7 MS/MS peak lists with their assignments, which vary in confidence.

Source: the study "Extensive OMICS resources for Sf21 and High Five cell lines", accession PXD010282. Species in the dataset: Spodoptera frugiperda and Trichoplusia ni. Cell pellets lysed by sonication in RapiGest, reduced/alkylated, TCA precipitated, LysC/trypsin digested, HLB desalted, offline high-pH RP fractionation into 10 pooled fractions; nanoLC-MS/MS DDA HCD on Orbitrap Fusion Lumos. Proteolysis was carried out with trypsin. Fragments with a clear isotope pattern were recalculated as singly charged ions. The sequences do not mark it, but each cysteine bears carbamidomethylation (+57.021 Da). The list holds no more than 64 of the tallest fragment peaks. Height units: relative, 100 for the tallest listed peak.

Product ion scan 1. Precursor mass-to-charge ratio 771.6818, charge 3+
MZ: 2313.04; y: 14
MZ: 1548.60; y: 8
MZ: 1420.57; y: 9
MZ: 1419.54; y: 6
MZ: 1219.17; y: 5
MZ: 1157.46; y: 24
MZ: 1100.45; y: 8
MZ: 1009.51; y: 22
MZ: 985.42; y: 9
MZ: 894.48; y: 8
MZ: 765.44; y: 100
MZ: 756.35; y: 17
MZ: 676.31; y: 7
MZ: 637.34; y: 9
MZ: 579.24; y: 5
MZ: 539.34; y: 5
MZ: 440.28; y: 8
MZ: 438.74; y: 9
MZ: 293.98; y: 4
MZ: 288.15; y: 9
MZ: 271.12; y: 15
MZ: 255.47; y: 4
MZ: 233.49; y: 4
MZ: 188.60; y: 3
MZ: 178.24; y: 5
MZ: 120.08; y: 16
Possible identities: {"MRPQQN(+0.98)GGDDGFDEPEVHRK": 0.95}
Modified residues: deamidation on N6
Theoretical neutral mass: 2312.0240 Da
Error: -0.2 ppm
Fragment matches:
120.08: imm F
271.12: b2-NH3
288.15: b2
438.74: y7-H2O 2+
440.28: y3
539.34: y4
579.24: b11 2+
756.35: b6
765.44: y6
894.48: y7
985.42: b9
1009.51: y8
1100.45: b10
1157.46: b11
1548.60: b14
2313.04: precursor

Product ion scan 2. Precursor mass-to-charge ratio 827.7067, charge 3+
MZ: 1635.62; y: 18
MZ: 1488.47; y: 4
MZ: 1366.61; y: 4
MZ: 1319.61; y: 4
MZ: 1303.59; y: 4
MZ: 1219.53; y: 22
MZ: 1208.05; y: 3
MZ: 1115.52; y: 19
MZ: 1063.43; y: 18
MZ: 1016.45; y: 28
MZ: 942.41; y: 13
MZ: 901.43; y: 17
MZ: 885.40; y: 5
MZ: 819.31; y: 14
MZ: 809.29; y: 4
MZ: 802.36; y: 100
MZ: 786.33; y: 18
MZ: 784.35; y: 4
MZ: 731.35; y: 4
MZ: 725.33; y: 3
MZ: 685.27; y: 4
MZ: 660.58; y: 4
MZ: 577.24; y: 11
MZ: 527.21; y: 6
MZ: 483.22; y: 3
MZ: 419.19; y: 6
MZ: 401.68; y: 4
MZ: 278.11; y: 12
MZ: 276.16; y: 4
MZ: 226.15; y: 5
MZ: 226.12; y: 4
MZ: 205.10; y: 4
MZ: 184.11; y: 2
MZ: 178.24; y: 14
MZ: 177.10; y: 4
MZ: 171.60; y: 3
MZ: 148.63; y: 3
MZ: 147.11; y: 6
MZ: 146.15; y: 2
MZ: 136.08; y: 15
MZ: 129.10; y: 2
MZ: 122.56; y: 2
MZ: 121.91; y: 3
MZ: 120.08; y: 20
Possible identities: {"YNPKN(+0.98)SGADDVGFVDVPQGDEEK": 0.80}
Fragment matches:
120.08: imm F
129.10: y1-H2O
136.08: imm Y
147.11: y1
177.10: int. GF-CO
205.10: int. GF
226.12: int. PQ
226.15: int. PK
276.16: y2
278.11: b2
401.68: y7 2+
419.19: int. DVGF
527.21: int. PQGDE
577.24: y5
784.35: y7-H2O
802.36: y7
901.43: y8
1016.45: y9
1063.43: b10
1115.52: y10
1219.53: b12
1319.61: y12

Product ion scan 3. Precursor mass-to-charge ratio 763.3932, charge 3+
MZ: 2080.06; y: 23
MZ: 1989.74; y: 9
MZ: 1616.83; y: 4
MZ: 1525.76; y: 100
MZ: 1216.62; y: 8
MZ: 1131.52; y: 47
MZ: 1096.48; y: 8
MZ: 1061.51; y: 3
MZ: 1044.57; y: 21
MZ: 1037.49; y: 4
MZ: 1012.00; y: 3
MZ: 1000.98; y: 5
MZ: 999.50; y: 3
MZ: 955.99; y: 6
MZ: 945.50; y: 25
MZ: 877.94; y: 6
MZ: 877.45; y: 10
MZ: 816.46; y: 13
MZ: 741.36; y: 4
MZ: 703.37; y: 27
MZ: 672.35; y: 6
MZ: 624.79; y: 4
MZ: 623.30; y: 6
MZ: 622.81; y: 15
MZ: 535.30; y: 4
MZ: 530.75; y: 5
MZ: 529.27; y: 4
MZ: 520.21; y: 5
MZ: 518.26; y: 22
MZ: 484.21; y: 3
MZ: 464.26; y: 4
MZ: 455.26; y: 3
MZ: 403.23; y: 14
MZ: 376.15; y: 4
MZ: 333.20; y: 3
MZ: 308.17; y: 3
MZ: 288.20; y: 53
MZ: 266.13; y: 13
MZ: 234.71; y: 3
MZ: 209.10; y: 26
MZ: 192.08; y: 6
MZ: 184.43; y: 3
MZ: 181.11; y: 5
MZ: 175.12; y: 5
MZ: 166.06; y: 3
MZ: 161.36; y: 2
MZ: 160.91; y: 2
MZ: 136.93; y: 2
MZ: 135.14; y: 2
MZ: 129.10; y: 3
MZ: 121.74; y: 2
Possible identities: {"AHGIGVHSQDEIVELGKN(+0.98)DLR": 0.99}
Modified residues: deamidation on N18
Theoretical neutral mass: 2287.1557 Da
Error: +0.9 ppm
Fragment matches:
175.12: y1
181.11: a2
209.10: b2
266.13: b3
288.20: y2
308.17: int. HGI
403.23: y3
464.26: y8-H2O 2+
518.26: y4
535.30: b6
622.81: b12 2+
672.35: b7
703.37: y6
816.46: y7
877.45: y15 2+
945.50: y8
1000.98: b19 2+
1044.57: y9
1131.52: b11
1616.83: y14
2080.06: y19

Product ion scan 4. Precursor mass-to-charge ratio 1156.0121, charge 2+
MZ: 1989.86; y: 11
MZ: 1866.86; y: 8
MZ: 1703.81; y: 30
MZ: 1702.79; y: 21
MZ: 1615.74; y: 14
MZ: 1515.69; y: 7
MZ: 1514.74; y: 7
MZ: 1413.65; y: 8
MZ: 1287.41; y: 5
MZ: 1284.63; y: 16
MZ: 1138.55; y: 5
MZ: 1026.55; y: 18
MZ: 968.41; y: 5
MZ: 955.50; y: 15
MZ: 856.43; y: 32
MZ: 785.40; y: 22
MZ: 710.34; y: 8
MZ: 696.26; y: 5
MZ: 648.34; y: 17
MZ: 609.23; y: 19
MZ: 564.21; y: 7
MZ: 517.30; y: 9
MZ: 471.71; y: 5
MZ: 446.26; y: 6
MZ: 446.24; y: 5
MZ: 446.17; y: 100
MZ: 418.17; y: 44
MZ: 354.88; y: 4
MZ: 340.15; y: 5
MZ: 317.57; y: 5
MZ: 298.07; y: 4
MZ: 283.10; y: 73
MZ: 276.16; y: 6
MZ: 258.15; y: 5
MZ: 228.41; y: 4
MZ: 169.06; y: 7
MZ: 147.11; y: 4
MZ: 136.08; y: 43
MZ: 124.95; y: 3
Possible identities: {"AN(-17.03)NYYSTTEEEAVAHMAAVEK": 0.55, "ANN(-17.03)YYSTTEEEAVAHMAAVEK": 0.15}
Fragment matches, assuming the first:
136.08: imm Y
147.11: y1
169.06: b2
258.15: y2-H2O
276.16: y2
283.10: b3
340.15: int. AHM
418.17: a4
446.17: b4
446.26: y4
517.30: y5
609.23: b5
648.34: y6
696.26: b6
785.40: y7
856.43: y8
955.50: y9
1026.55: y10
1138.55: y11-NH3
1284.63: y12
1413.65: y13
1514.74: y14
1615.74: y15
1702.79: y16

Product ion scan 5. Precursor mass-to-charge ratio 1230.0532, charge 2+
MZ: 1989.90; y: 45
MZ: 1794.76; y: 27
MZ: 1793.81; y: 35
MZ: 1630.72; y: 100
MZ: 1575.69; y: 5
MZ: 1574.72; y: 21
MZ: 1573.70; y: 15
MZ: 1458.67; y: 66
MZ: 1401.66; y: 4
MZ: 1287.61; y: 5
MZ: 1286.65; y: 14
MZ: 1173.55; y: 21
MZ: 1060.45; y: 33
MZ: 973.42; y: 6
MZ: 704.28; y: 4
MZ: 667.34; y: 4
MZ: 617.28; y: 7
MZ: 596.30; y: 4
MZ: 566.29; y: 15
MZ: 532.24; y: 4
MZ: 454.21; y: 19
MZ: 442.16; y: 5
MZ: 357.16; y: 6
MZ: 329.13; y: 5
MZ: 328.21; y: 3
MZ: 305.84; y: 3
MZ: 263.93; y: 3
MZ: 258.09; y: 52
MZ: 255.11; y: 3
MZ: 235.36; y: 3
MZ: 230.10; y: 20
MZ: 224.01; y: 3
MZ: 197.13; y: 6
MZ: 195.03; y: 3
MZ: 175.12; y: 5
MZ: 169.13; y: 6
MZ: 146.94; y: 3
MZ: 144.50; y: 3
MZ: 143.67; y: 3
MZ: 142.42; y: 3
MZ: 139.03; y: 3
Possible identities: {"AAAPCPVYGNGDILSYEDYVER": 0.90}
Modified residues: only the fixed ones
Theoretical neutral mass: 2458.1111 Da
Error: -7.8 ppm
Fragment matches:
175.12: y1
329.13: int. APC
357.16: int. CPV
454.21: int. PCPV
566.29: y4
617.28: int. PCPVY
973.42: y7
1060.45: y8
1173.55: y9
1401.66: y11
1458.67: y12

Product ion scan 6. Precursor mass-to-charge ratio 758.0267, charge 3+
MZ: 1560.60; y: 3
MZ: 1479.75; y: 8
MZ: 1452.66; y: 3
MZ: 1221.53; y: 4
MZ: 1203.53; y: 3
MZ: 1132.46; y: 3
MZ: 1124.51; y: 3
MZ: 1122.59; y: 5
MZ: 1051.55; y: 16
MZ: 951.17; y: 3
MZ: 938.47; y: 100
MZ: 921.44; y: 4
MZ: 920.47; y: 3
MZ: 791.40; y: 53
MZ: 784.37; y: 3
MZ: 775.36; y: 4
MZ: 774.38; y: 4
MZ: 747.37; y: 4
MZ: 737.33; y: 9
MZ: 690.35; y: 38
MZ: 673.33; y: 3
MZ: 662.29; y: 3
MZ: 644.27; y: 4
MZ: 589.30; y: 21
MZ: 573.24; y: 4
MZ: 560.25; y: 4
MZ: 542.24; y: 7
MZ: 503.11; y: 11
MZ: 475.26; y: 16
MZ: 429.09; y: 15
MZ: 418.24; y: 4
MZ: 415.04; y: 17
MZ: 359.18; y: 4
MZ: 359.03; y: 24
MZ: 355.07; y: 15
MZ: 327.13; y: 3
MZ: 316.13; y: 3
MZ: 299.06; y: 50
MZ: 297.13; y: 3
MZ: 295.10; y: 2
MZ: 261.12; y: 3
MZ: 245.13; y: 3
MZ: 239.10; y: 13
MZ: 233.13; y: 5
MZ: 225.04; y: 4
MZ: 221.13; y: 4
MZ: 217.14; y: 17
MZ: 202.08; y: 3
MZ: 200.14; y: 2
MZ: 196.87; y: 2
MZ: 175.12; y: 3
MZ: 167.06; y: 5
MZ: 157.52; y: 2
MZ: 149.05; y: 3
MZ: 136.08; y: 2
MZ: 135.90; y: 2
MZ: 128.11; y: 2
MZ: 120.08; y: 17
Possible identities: {"MINSNPYGN(+0.98)GTAIFTTNGATAR": 0.90}
Modified residues: deamidation on N9
Theoretical neutral mass: 2271.0590 Da
Error: -0.3 ppm
Fragment matches:
120.08: imm F
136.08: imm Y
175.12: y1
202.08: int. NS
217.14: a2
233.13: int. PY-CO
245.13: b2
261.12: int. PY
316.13: int. NSN
359.18: b3
418.24: y4
475.26: y5
542.24: b5-H2O
560.25: b5
589.30: y6
673.33: y7-NH3
690.35: y7
774.38: y8-NH3
791.40: y8
920.47: y9-H2O
921.44: y9-NH3
938.47: y9
1051.55: y10
1122.59: y11
1132.46: b11-H2O
1221.53: b12

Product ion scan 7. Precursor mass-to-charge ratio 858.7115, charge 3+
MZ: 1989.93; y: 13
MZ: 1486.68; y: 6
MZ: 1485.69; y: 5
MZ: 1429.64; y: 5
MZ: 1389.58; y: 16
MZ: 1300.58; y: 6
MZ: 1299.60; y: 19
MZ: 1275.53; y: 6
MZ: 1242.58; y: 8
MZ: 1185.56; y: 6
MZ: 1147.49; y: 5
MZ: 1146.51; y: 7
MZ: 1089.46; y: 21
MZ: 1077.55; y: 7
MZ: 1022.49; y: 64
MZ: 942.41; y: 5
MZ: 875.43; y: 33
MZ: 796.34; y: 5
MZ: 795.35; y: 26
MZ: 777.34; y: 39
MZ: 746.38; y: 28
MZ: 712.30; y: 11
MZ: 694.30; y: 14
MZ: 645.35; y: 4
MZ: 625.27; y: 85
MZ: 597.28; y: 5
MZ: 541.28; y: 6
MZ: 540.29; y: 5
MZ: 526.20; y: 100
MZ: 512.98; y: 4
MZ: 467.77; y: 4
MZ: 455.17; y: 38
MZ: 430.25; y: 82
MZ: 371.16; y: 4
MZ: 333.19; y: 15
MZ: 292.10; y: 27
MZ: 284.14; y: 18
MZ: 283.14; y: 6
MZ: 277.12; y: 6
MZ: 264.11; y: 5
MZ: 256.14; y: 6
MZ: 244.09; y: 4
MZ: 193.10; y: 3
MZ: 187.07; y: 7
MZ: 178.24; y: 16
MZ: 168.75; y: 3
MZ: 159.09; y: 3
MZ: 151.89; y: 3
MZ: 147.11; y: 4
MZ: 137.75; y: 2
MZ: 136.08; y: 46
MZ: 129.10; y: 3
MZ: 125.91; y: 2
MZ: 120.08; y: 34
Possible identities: {"GN(-17.03)HYAVSTFEGEGGYFETSQPWK": 0.70}
Fragment matches:
120.08: imm F
129.10: y1-H2O
136.08: imm Y
147.11: y1
159.09: imm W
187.07: int. EG
244.09: int. GEG
256.14: int. PW-CO
264.11: a3
277.12: int. FE
284.14: int. PW
292.10: b3
333.19: y2
430.25: y3
455.17: b4
526.20: b5
540.29: y4-H2O
597.28: a6
625.27: b6
694.30: b7-H2O
712.30: b7
746.38: y6
875.43: y7
942.41: b9-H2O
1022.49: y8
1089.46: b10
1185.56: y9
1242.58: y10
1275.53: b12
1299.60: y11
1389.58: b14